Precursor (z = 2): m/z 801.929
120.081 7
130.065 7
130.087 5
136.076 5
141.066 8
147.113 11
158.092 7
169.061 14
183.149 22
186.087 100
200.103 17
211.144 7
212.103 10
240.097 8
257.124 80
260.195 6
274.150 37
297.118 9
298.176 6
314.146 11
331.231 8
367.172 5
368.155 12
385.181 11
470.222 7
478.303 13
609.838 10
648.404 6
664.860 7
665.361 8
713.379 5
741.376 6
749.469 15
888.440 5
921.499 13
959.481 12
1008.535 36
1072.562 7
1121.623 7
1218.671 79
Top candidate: ANAQPISGDTGLFAIK - 99%
Modified residues: none; Elemental formula: C71H115N19O23; Observed mass: 1601.843 Da
Peak identities:
y1 +K 147.113
y2 +I 260.195
y3 +A 331.231
y4 +F 478.303
y6 +GL 648.404
y9 +GDT 921.499
y10 +S 1008.535
y11 +I 1121.623
y12 +P 1218.671
y12^2+ 609.838
b2 +AN 186.087
b3 +A 257.124
b4 +Q 385.181
y1-NH3 130.087
y13-H2O^2+ 664.860
y13-NH3^2+ 665.361
b2-NH3 169.061
b3-NH3 240.097
b4-H2O 367.172
b4-NH3 368.155
a2 158.092
internal PI-CO 183.149
internal AQ 200.103
internal PI 211.144
internal PIS 298.176
internal NAQ 314.146
internal PISGD 470.222
imm F 120.081

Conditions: Protein digestion was performed with trypsin. Data were collected with HCD fragmentation on Q Exactive.